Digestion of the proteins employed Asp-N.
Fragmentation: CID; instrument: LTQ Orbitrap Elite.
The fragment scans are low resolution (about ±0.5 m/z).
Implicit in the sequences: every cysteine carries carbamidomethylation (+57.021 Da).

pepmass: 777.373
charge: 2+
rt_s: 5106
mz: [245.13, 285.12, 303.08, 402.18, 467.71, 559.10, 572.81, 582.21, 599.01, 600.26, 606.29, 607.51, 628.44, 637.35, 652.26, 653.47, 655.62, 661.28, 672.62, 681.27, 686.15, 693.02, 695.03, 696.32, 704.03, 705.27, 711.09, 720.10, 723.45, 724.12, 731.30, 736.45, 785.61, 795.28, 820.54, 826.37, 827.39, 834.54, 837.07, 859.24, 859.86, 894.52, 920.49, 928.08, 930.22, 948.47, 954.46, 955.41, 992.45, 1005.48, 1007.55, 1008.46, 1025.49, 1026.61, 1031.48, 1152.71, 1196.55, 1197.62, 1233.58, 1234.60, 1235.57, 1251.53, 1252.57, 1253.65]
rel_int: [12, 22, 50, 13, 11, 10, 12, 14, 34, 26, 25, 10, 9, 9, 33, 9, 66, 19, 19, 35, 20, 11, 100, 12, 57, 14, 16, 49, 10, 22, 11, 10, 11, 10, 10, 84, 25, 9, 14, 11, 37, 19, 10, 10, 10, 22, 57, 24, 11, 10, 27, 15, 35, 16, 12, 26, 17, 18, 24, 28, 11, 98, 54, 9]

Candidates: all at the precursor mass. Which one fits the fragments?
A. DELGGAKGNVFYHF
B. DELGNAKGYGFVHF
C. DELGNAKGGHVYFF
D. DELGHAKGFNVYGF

The answer is B, DELGNAKGYGFVHF.

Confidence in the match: firm, 99%
Explained peaks:
m/z 245.13: b2
m/z 285.12: y2-H2O
m/z 303.08: y2
m/z 402.18: y3
m/z 582.21: b6-H2O
m/z 599.01: y11^2+
m/z 600.26: b6
m/z 606.29: y5
m/z 655.62: y12^2+
m/z 695.03: b13^2+
m/z 720.10: y13^2+
m/z 826.37: y7
m/z 827.39: y7 13C
m/z 948.47: b9
m/z 954.46: y8
m/z 955.41: y8 13C
m/z 1005.48: b10
m/z 1025.49: y9
m/z 1026.61: y9 13C
m/z 1196.55: y11
m/z 1233.58: b12-H2O
m/z 1234.60: b12-NH3
m/z 1235.57: b12-NH3 13C
m/z 1251.53: b12
m/z 1252.57: b12 13C